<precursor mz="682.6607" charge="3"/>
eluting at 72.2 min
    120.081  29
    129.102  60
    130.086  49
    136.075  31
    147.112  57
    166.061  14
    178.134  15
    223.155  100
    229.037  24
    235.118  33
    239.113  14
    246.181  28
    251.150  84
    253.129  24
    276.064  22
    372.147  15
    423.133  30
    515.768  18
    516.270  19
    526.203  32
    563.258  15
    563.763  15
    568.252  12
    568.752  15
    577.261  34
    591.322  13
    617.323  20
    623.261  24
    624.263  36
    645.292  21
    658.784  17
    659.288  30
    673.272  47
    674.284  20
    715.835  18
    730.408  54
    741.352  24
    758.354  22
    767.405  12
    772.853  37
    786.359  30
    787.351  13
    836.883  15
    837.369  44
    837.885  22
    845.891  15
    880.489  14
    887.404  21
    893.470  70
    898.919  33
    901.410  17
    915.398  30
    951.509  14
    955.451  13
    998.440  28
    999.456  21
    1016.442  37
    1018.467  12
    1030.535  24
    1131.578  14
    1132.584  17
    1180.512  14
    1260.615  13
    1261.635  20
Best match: HLC[Carbamidomethyl]DFIETHYLNEQVK
How sure: 99%
Mods: carbamidomethylation on C3; Mass error: -3.6 ppm; Matched intensity: 63%; Cleavages seen: 12 of 15; Species: Homo sapiens; Termini: one end was not made by the enzyme; Order not shown by the fragments: H1-L2, C3-D4, N12-E13
Explained peaks: 120.081 = immonium F | 129.102 = y1-H2O | 130.086 = y1-NH3 | 136.075 = immonium Y | 147.112 = y1 | 223.155 = a2 | 239.113 = int. TH | 246.181 = y2 | 251.150 = b2 | 276.064 = int. C[Carbamidomethyl]D | 372.147 = int. NEQ | 423.133 = int. C[Carbamidomethyl]DF | 515.768 = y8++ | 516.270 = y8++ M+1 | 526.203 = b4 | 568.252 = b9-H2O++ | 568.752 = b9-H2O++ M+1 | 577.261 = b9++ | 617.323 = y5 | 658.784 = b10++ | 673.272 = b5 | 730.408 = y6 | 786.359 = b6 | 836.883 = b13++ | 887.404 = a7 | 893.470 = y7 | 915.398 = b7 | 998.440 = b8-H2O | 1016.442 = b8 | 1030.535 = y8 | 1131.578 = y9 | 1132.584 = y9 M+1 | 1260.615 = y10

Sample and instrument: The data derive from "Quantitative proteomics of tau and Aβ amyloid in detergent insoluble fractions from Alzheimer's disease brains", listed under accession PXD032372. organism=Homo sapiens. The sample: material: frontal cortex; clinical group: Alzheimer's disease. The enzyme used for digestion was trypsin. MS2 spectra: HCD, acquired on Orbitrap Eclipse.